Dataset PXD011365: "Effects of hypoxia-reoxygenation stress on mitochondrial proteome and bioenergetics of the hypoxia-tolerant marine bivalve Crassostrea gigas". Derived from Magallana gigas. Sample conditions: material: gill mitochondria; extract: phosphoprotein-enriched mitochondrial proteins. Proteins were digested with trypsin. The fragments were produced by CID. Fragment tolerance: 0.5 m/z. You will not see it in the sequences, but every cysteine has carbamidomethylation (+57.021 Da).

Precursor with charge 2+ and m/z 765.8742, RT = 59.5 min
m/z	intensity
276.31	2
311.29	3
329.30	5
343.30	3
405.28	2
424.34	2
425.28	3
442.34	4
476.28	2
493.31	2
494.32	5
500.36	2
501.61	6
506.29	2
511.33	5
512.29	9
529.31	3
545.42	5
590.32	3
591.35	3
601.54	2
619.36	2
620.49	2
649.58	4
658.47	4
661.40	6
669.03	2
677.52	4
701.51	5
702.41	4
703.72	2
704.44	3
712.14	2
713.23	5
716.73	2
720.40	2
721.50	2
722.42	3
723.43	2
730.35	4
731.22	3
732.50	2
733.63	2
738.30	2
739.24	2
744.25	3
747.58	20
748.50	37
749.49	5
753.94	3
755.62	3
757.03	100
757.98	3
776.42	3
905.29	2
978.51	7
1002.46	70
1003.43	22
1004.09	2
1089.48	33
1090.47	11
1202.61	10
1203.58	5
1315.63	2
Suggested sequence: QSILSPEDANAETR - 0.99
Mods: none
Chemical formula: C62H103N19O26
Mass error: +1.1 ppm
Assignments: y2 = 276.31, b3-H2O = 311.29, b3 = 329.30, y3 = 405.28, b4-H2O = 424.34, b4-NH3 = 425.28, b4 = 442.34, y4 = 476.28, b5-H2O = 511.33, b5-NH3 = 512.29, b5 = 529.31, y10++ = 545.42, y5 = 590.32, y12++ = 658.47, y6 = 661.40, p-H2O++ = 757.03, y7 = 776.42, y9 = 1002.46, y9 iso1 = 1003.43, y10 = 1089.48, y10 iso1 = 1090.47, y11 = 1202.61, y11 iso1 = 1203.58, y12 = 1315.63